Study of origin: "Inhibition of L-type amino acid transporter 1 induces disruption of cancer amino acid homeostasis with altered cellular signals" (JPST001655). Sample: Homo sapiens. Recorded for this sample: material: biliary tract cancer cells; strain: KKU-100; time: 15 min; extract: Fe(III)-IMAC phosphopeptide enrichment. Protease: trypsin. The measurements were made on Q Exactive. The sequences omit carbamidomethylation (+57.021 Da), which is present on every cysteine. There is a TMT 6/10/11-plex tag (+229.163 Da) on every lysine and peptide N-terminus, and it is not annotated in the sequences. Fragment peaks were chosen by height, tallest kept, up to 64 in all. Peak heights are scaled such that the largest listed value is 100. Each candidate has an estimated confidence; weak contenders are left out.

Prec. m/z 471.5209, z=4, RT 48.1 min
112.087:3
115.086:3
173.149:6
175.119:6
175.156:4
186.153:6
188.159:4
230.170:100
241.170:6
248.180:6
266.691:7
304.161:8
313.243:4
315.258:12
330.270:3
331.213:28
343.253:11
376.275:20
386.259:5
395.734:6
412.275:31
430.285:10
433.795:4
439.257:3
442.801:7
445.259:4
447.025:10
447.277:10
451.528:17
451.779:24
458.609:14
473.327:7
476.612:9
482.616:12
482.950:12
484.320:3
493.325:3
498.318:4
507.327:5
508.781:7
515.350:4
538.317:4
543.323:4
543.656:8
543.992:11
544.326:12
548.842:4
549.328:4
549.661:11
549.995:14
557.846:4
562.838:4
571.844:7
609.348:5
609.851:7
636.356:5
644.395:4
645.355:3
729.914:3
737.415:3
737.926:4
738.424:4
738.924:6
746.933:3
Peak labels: 376.275 (y1 +K), 266.691 (y2++ +R), 331.213 (y3++ +E), 395.734 (y4++ +E), 458.609 (y7+++ +PKE), 343.253 (b1 +I), 515.350 (y2-NH3), 644.395 (y3-NH3), 412.275 (b2-H3PO4), 433.795 (b4-H3PO4++), 498.318 (b5-H3PO4++), 562.838 (b6-H3PO4++), 315.258 (a1), 447.025 (p-H3PO4++++), 112.087 (imm. R-NH3), 230.170 (whole tag), 447.277 (p-H3PO4++++ isotope)
Best hit: IS(+79.97)PKEEERK
Reliability: very strong, 99%
Also possible: none
Modified residues: phosphorylation on S2; Mass error: +0.6 ppm; Backbone bonds with an ion: 6 of 8; Organism: Homo sapiens; Measured neutral mass: 1882.054 Da; Residues the ladder does not order: P3-E5